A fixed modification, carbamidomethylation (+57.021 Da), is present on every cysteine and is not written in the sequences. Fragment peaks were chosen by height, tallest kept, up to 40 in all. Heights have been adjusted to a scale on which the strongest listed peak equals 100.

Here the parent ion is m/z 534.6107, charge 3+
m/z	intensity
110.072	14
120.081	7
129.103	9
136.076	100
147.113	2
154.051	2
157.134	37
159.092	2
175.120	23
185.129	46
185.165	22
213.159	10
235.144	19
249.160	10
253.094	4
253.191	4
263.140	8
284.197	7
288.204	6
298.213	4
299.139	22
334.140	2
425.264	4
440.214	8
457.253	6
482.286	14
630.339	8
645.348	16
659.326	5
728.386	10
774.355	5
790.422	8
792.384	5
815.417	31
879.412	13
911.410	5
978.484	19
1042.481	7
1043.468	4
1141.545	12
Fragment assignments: 136.076: immonium Y, 185.129: b2+, 157.134: a2+, 815.417: y7-CH4SO+, 175.120: y1+, 185.165: internal IV-CO, 978.484: y8-CH4SO+, 235.144: internal VY-CO, 645.348: y5+, 482.286: y4+, 110.072: immonium H, 879.412: y7+, 1141.545: y9-CH4SO+, 728.386: y6-CH4SO+, 213.159: internal IV, 263.140: internal VY, 440.214: y7++, 1042.481: y8+, 284.197: internal AIV, 288.204: y2+, 792.384: y6+, 298.213: b3+, 425.264: y3+
Possible peptides:
- IAIVYYSM(ox)YGHIR	99%
Modifications: oxidation on M8 | Chemical formula: C75H112N18O19S | Calculated monoisotopic mass: 1600.8072 Da | Mass error: +1.9 ppm | Bonds covered: 10 of 12 | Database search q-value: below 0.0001 | Protein's organism: Neurospora crassa | Measured neutral mass: 1600.810 Da | Order not shown by the fragments: I1-A2, V4-Y5

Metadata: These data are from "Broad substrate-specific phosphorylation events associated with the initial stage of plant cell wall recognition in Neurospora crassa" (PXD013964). Species of origin: Neurospora crassa. The protease here was trypsin. The mass spectrometer was Q Exactive.